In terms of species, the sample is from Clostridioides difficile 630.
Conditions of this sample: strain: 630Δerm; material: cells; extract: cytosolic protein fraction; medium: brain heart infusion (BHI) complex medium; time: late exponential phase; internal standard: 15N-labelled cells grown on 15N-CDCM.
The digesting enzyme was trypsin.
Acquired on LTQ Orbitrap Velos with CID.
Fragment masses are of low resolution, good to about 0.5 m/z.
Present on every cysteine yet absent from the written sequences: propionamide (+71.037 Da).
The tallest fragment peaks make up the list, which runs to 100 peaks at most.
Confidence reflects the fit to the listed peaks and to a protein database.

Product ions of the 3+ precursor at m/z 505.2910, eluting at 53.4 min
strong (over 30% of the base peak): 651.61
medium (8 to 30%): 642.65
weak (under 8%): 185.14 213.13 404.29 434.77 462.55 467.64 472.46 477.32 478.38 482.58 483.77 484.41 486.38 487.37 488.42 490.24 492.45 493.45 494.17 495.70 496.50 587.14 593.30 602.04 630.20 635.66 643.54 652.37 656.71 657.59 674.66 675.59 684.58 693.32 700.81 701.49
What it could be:
1. LVVNDINKVDKEK [confident, 99%]
Formula: C66H116N18O22 | Calculated mass: 1512.8512 Da | Error: +0.0 ppm | Matched intensity: 64% | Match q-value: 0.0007 | Taxon: Clostridioides difficile | Precursor neutral mass: 1512.851 Da | Stretches of unproven order: N4-D5, I6-K13
Assigned peaks: [(487.37, "y8++"), (602.04, "y10++ +ND"), (651.61, "y11++ +V"), (700.81, "y12++ +V"), (213.13, "b2 +LV"), (642.65, "y11-H2O++"), (185.14, "a2")]